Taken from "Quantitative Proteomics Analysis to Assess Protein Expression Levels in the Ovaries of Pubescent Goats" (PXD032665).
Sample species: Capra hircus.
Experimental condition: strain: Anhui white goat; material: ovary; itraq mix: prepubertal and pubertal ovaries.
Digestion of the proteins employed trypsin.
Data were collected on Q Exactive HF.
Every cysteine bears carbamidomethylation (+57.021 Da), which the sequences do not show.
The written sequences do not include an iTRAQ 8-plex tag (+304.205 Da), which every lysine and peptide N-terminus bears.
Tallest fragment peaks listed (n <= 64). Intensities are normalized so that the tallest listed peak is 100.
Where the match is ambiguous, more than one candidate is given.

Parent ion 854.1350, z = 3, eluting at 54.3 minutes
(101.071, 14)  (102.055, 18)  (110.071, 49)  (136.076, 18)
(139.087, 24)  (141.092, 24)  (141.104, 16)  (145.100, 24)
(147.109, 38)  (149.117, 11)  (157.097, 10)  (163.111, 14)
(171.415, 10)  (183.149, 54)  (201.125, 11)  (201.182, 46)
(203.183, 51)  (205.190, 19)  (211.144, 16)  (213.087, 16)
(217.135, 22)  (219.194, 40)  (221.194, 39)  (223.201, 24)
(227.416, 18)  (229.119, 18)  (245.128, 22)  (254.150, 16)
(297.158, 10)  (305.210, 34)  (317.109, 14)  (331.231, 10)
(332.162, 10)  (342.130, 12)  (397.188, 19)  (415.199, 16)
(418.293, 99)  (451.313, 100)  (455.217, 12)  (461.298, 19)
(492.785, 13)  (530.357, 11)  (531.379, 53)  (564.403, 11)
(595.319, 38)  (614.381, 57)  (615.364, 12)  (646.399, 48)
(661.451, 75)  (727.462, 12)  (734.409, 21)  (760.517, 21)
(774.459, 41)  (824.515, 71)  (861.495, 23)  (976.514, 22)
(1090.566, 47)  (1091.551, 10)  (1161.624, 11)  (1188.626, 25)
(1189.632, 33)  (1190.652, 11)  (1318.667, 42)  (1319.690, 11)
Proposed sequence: IIDQSN[Deamidated]NVEIASFPIYK [90%]; else IIDQSNN[Deamidated]VEIASFPIYK [10%]
Same sequence; the site is what is uncertain.
PTMs: deamidation on N6 | Formula: C103[13C]14H186N26[15N]2O35 | Theoretical neutral mass: 2559.4046 Da | Precursor error: -8.4 ppm | Matched intensity: 42% | Cleavages seen: 13 of 16 | Protein match: Rab GTPase-activating protein 1-like (RABGAP1L, A0A452G4L1) | Position in protein: 182-198 | Taxon: Capra hircus | Neutral mass: 2559.383 Da
Explained peaks, assuming the first:
y1	451.313
b1	418.293
y4	824.515
y2	614.381
b2	531.379
b3	646.399
b7	1090.566
b9	1318.667
b4	774.459
whole tag	305.210
b8	1189.632
b5	861.495
b6	976.514
Imm-E	102.055
Imm-Y	136.076
Imm-Q	101.071
internal SN[Deamidated]N	317.109
y3	727.462